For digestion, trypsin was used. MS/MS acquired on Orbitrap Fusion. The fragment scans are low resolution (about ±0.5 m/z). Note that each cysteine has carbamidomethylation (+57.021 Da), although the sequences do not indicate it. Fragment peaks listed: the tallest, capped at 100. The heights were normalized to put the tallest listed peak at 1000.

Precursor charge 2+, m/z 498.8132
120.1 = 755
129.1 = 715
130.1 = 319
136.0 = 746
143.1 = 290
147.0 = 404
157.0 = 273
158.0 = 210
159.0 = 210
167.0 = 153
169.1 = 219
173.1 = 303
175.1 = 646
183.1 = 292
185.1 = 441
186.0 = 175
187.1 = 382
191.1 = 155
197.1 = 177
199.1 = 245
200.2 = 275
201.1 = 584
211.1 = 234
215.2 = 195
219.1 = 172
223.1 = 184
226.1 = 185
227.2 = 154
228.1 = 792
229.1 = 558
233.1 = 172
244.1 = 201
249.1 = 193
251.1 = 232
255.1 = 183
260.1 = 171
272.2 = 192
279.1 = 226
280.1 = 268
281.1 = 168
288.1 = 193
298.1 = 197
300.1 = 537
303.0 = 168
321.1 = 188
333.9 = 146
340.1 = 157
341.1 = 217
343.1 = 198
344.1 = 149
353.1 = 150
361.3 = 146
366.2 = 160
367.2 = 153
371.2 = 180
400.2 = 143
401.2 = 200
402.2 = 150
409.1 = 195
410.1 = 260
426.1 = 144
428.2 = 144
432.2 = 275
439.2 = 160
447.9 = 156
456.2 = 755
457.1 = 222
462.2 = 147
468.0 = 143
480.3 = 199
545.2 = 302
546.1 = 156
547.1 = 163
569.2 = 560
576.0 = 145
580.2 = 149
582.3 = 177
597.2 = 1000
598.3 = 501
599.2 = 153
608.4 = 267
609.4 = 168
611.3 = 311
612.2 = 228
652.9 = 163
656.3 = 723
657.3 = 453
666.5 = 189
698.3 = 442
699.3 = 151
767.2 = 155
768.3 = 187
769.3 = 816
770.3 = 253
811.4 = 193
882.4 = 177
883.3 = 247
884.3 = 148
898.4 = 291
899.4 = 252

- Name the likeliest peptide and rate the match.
  INLSIIAPR (confident, 99%)

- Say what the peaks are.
  * 157.0 = y1-H2O
* 175.1 = y1
* 211.1 = b2-NH3
* 228.1 = b2
* 255.1 = y2-NH3
* 272.2 = y2
* 341.1 = b3
* 343.1 = y3
* 410.1 = b4-H2O
* 428.2 = b4
* 439.2 = y4-NH3
* 456.2 = y4
* 457.1 = y4 iso1
* 569.2 = y5
* 656.3 = y6
* 769.3 = y7
* 770.3 = y7 iso1

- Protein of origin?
  Mediator of RNA polymerase II transcription subunit 25 (MED25, Q9VDR1, Drosophila melanogaster), residues 174 to 182.